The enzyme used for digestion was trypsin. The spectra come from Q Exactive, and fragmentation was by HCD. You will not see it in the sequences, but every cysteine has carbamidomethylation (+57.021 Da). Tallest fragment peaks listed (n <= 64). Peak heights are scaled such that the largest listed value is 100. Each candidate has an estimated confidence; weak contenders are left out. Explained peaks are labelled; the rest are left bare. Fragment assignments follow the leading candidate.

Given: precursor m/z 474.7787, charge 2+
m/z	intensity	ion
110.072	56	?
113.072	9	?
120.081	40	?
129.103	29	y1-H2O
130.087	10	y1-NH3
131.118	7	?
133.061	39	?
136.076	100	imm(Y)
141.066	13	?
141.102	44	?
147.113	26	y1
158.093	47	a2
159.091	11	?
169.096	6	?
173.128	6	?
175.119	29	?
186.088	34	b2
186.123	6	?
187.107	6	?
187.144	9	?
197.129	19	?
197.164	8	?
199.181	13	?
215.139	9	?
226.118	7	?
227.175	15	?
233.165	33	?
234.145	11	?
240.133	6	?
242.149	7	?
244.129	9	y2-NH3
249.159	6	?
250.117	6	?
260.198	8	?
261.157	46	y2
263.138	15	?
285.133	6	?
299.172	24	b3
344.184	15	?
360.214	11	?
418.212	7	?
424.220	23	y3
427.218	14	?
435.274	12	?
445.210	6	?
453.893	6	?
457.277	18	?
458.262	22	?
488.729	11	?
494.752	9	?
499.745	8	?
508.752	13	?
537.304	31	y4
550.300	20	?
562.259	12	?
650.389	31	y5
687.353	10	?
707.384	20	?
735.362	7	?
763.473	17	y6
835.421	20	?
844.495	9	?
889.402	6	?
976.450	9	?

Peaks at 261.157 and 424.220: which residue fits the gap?
The difference is 163.063, which corresponds to tyrosine (Y), residue mass 163.063.

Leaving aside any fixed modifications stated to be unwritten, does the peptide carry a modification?
None.

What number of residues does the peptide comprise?
Length: 8 residues.

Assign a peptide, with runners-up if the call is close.
NALILYNK
Reliability: 0.99

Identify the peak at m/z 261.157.
The signal at m/z 261.157 is annotated y2: the last 2 residues (NK), charge 1+.

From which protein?
DNA helicase B (HELB, A0A8V0YG75, Gallus gallus), residues 295 to 302.

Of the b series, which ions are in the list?
b2 and b3.

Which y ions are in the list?
y1, y2, y3, y4, y5 and y6.